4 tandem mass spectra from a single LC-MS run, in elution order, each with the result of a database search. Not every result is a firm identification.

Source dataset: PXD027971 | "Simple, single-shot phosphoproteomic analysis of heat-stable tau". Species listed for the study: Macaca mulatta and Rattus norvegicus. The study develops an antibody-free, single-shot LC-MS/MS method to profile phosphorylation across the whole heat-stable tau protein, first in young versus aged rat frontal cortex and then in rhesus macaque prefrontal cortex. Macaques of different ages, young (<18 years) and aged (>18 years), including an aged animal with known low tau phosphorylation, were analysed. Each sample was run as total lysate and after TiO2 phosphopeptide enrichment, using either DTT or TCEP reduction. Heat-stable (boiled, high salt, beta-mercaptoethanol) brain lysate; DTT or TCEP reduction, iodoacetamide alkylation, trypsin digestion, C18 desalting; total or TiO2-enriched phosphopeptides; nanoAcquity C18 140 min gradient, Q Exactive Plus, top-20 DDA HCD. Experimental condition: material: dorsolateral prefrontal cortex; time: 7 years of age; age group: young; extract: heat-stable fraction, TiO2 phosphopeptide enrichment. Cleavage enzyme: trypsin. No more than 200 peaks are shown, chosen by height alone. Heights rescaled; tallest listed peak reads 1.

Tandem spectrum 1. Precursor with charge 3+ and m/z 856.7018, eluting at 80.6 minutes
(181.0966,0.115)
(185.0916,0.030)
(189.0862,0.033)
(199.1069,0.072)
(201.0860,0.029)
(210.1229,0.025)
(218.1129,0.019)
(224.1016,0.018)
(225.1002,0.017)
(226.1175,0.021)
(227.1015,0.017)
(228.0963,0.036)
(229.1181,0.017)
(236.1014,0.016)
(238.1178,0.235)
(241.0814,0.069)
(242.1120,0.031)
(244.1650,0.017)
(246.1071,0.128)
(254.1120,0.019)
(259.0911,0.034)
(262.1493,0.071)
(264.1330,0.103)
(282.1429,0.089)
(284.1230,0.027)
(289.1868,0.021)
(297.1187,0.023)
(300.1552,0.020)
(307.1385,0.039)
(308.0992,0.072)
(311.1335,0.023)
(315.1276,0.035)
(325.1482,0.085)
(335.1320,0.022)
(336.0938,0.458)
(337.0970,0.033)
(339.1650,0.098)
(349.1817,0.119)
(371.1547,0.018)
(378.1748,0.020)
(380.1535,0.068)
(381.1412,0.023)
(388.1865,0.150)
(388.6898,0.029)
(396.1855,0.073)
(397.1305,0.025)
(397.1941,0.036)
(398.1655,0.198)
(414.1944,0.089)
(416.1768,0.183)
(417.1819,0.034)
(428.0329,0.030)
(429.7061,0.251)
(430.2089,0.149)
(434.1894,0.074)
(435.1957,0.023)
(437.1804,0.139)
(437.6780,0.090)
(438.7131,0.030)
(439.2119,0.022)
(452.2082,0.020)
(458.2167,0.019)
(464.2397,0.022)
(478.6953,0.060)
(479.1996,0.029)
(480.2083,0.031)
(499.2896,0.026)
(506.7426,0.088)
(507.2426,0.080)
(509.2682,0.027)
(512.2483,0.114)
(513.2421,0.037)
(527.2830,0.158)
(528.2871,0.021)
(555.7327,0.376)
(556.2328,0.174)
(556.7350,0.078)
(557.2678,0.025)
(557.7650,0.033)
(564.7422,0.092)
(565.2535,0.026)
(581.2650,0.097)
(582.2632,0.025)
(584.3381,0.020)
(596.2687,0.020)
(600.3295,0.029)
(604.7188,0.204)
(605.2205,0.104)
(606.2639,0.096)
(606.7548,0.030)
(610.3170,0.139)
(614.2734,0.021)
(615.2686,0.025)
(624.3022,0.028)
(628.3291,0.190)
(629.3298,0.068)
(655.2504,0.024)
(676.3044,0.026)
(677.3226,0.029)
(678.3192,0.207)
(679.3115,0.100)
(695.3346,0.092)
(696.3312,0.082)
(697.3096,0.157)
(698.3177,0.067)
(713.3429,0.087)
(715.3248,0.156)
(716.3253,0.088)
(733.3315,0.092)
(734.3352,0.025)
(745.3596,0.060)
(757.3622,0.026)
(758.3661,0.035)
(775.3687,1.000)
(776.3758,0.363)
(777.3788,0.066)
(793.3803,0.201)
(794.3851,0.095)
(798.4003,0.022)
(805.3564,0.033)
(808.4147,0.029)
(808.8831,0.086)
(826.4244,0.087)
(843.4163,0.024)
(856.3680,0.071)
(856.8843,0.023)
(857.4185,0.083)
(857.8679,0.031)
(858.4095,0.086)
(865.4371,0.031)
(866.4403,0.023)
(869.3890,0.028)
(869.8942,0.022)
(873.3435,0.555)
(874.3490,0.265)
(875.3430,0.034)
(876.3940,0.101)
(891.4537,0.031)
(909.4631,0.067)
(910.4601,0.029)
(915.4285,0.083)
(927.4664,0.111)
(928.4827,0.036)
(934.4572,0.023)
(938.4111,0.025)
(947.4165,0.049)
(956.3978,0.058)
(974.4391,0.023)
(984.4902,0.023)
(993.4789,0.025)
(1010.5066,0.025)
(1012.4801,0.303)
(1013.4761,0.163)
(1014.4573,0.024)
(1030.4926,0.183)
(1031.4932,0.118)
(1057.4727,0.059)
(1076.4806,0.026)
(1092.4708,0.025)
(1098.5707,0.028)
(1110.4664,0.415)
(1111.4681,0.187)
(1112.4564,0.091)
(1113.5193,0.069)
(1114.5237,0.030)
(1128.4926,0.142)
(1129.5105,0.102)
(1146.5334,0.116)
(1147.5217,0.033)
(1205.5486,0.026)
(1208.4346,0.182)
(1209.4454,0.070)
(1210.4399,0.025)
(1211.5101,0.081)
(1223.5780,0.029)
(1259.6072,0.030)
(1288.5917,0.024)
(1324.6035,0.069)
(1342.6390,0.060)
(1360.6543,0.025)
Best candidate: SGTSTPTTPGSTAITPGT[Phospho]PPS[Phospho]YSSR
Conf.: low, 50%
Other possibilities: SGTSTPTTPGSTAITPGT[Phospho]PPSYS[Phospho]SR - low, 40%
Precursor neutral mass: 2567.084 Da
Annotation (best match):
181.10	internal TP-H2O
189.09	internal TS
199.11	internal TP
218.11	a3
224.10	internal PGS-H2O
228.10	b3-H2O
242.11	internal PGS
246.11	b3
262.15	y2
282.14	internal TPT-H2O
300.16	internal TPT
315.13	b4-H2O
336.09	internal PGT[Phospho]
337.10	internal PGT[Phospho] isotope
349.18	y3
388.19	y7-H3PO4++
388.69	y7-H3PO4++ isotope
414.19	internal PGSTA
416.18	b5-H2O
417.18	b5-H2O isotope
434.19	b5
435.20	b5 isotope
437.18	y7++
437.68	y7++ isotope
478.70	y8-H3PO4++
479.20	y8-H3PO4++ isotope
512.25	y4
527.28	internal PGSTAI
528.29	internal PGSTAI isotope
555.73	y10-H3PO4++
556.23	y10-H3PO4++ isotope
556.74	y10-H3PO4++ 2nd isotope
581.27	y5-H3PO4
582.26	y5-H3PO4 isotope
604.72	y10++
605.22	y10++ isotope
606.26	y11-H3PO4++
614.27	b7-H2O
655.25	y11++
678.32	y6-H3PO4
715.32	b8-H2O
716.33	b8-H2O isotope
733.33	b8
734.34	b8 isotope
775.37	y7-H3PO4
776.38	y7-H3PO4 isotope
777.38	y7-H3PO4 2nd isotope
869.39	b10-H2O
873.34	y7
874.35	y7 isotope
956.40	y8-H3PO4
974.44	b11
1057.47	b12-H2O
1110.47	y10-H3PO4
1111.47	y10-H3PO4 isotope
1128.49	b13-H2O
1146.53	b13
1208.43	y10
1209.45	y10 isotope
1210.44	y10 2nd isotope
1211.51	y11-H3PO4
1259.61	b14
1324.60	y12-H3PO4
1342.64	b15-H2O
1360.65	b15

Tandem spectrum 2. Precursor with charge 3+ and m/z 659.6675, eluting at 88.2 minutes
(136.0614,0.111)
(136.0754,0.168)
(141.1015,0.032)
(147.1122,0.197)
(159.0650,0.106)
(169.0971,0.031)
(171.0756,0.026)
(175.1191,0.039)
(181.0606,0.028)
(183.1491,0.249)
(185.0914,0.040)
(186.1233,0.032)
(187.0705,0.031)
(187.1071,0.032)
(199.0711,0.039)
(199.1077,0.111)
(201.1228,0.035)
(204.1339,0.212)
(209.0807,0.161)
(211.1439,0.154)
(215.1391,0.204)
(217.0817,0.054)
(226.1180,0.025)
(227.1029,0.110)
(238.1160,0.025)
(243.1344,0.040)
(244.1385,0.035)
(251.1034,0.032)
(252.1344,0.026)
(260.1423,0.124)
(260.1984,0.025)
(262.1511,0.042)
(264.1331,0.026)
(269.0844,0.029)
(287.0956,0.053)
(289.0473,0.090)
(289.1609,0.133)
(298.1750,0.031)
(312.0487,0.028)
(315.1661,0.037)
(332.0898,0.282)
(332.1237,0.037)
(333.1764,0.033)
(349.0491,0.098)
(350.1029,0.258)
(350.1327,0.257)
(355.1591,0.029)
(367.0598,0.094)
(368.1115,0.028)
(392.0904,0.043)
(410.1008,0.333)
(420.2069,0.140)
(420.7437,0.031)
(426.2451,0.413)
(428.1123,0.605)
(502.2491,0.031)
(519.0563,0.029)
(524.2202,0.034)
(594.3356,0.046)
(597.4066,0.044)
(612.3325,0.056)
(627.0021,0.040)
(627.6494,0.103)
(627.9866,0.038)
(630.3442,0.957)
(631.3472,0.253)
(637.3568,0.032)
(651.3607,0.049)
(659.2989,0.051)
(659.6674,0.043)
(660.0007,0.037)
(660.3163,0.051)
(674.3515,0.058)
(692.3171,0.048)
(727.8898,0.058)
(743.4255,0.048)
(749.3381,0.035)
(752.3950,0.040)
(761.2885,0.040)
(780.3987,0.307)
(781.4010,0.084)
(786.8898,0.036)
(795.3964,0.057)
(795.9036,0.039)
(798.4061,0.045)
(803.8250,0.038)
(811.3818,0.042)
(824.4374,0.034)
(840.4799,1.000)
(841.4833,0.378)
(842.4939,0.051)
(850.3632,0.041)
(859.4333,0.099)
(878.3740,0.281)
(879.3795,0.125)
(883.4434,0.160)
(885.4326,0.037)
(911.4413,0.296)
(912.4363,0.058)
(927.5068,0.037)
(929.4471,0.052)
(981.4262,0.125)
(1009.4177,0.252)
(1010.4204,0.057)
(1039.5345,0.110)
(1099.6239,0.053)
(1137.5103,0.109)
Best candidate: SRLS[Phospho]PAGEMKPLPLSEGK
Conf.: moderate, 75%
Other possibilities: S[Phospho]RLSPAGEMKPLPLSEGK - very low, 25%
Precursor neutral mass: 1975.981 Da
Annotation (best match):
141.10	internal PA-CO
147.11	y1
169.10	internal PA
183.15	internal PL-CO
186.12	y2-H2O
187.07	internal GE
187.11	y2-NH3
199.07	internal SE-H2O
201.12	internal LS
204.13	y2
211.14	internal PL
217.08	internal SE
226.12	internal PAG
260.14	internal MK
262.15	b5-H3PO4++
298.18	internal PLS
315.17	y3-H2O
333.18	y3
355.16	internal PAGE
420.21	y4
420.74	y8++
426.25	b4-H3PO4
524.22	b4
594.34	b6-H3PO4
612.33	y6-H2O
627.00	parent-H3PO4+++
630.34	y6
631.35	y6 isotope
637.36	internal PLPLSE
651.36	b7-H3PO4
659.67	parent+++
660.00	parent+++ isotope
692.32	b6
743.43	y7
749.34	b7
780.40	b8-H3PO4
781.40	b8-H3PO4 isotope
840.48	y8
841.48	y8 isotope
842.49	y8 2nd isotope
878.37	b8
879.38	b8 isotope
911.44	b9-H3PO4
981.43	a9
1009.42	b9
1010.42	b9 isotope
1039.53	b10-H3PO4
1099.62	y10
1137.51	b10

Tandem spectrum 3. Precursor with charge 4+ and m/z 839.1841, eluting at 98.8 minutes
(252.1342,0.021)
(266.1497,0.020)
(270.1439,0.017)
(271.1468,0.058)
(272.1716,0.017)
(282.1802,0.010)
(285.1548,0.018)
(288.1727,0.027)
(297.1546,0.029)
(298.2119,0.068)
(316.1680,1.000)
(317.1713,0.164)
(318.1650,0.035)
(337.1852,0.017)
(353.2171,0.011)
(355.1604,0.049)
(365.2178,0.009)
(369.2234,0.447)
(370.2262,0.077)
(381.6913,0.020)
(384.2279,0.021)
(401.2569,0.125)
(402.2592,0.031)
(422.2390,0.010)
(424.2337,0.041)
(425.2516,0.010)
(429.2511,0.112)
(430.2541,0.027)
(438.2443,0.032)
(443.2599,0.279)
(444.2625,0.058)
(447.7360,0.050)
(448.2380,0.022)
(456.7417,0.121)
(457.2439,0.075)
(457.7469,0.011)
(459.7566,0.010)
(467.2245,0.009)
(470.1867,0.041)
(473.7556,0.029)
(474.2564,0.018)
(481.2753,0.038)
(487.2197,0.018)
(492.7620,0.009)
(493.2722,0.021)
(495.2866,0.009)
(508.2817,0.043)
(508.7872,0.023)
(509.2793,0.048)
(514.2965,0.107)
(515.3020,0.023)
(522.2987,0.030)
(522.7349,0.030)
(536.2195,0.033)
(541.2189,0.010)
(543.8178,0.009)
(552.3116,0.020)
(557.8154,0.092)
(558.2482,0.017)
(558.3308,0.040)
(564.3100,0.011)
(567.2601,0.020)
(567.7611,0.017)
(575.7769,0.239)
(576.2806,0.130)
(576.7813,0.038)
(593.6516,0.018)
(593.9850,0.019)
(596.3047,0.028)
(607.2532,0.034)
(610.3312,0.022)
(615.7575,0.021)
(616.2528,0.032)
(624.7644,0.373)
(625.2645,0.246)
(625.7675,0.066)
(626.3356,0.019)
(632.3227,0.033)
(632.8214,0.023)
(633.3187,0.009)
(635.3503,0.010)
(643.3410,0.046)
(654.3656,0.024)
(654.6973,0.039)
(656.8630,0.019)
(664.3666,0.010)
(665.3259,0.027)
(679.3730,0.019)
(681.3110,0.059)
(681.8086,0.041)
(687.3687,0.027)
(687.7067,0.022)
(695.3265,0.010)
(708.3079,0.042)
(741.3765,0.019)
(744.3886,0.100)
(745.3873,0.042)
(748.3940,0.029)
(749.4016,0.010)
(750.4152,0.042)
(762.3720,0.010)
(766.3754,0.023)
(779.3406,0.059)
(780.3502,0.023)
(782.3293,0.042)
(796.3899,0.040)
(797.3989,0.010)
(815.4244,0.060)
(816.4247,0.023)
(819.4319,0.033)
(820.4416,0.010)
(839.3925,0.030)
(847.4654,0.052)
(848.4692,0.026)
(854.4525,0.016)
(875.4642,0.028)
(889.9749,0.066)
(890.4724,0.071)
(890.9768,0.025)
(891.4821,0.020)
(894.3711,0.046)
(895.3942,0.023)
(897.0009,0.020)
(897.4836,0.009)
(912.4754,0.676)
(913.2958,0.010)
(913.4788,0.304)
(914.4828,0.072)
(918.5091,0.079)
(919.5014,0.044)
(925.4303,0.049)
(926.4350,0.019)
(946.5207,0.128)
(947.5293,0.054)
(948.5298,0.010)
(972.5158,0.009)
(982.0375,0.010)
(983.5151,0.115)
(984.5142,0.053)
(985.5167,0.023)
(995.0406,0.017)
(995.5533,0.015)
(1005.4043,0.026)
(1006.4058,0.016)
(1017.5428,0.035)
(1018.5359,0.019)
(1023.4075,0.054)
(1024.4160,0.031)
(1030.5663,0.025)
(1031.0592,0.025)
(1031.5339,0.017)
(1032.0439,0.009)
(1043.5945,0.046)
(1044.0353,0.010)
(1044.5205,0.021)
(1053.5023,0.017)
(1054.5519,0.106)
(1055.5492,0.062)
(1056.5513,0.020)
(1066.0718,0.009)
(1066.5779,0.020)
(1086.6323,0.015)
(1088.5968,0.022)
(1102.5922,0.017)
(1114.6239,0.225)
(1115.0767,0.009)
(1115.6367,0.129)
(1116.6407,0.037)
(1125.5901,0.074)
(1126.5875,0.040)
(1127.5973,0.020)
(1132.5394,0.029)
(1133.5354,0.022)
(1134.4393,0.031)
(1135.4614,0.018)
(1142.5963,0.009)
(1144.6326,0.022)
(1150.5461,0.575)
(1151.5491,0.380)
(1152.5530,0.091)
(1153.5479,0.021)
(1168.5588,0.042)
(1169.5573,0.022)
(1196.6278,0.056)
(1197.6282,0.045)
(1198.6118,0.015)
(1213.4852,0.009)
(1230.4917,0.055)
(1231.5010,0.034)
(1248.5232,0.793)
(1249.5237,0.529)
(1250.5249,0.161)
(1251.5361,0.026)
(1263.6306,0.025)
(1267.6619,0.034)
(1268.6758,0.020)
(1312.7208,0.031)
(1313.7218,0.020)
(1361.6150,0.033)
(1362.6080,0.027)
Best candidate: APPASKPTPAPVPTPTGAAS[Phospho]PLAAAAAPATEAPQAK
Conf.: high, 85%
Other possibilities: APPASKPTPAPVPTPT[Phospho]GAASPLAAAAAPATEAPQAK - very low, 10%
Bond coverage: 20 of 35; Precursor neutral mass: 3352.707 Da; Order not shown by the fragments: A1-P3, S5-K6, P7-T8, P13-T14, P15-L22, P33-K36
Annotation (best match):
252.13	internal TPA-H2O
266.15	b3
270.14	internal TPA
282.18	internal PLA
285.15	internal AAAA
297.15	internal APQ
337.19	b4
353.22	internal PLAA
365.22	internal PAPV
424.23	b9++
425.25	y4-H2O
443.26	y4
444.26	y4 isotope
447.74	y9-H2O++
448.24	y9-H2O++ isotope
456.74	y9++
457.24	y9++ isotope
457.75	y9++ 2nd isotope
459.76	b10++
481.28	internal PPASK
508.28	b11++
508.79	b11++ isotope
514.30	y5
515.30	y5 isotope
552.31	b6
557.82	b12++
643.34	y6
656.86	b14++
744.39	y7
745.39	y7 isotope
750.42	b8
815.42	y8
816.42	y8 isotope
847.47	b9
848.47	b9 isotope
889.97	b20-H3PO4++
890.47	b20-H3PO4++ isotope
890.98	b20-H3PO4++ 2nd isotope
891.48	b20-H3PO4++ 3rd isotope
912.48	y9
913.48	y9 isotope
914.48	y9 2nd isotope
918.51	b10
972.52	y22-H3PO4++
983.52	y10
984.51	y10 isotope
985.52	y10 2nd isotope
995.04	b22-H3PO4++
1030.57	b23-H3PO4++
1031.06	b23-H3PO4++ isotope
1044.04	b22++
1054.55	y11
1055.55	y11 isotope
1056.55	y11 2nd isotope
1066.07	b24-H3PO4++
1066.58	b24-H3PO4++ isotope
1086.63	a12
1114.62	b12
1115.08	b24++
1115.64	b12 isotope
1116.64	b12 2nd isotope
1125.59	y12
1126.59	y12 isotope
1127.60	y12 2nd isotope
1196.63	y13
1197.63	y13 isotope
1267.66	y14
1268.68	y14 isotope
1312.72	b14
1313.72	b14 isotope

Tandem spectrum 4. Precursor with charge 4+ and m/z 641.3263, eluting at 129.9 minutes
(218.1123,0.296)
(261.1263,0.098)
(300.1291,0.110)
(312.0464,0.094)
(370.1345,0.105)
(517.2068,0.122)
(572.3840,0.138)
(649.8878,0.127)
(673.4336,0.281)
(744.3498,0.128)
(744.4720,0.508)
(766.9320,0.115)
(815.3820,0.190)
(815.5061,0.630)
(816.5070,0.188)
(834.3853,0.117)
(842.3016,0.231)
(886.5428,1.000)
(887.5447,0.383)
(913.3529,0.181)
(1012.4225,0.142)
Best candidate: EQAS[Phospho]HLGGAVFSGAGNIAAATGLVKR
Conf.: high, 90%
Bond coverage: 7 of 25; Precursor neutral mass: 2561.276 Da; Order not shown by the fragments: E1-V10, F11-S12, G13-I17, G22-R26
Annotation:
300.13	internal GAGN
572.38	y5
649.89	y14++
673.43	y6
744.47	y7
766.93	y16++
815.51	y8
816.51	y8 isotope
886.54	y9
887.54	y9 isotope
913.35	b9-H2O
1012.42	b10-H2O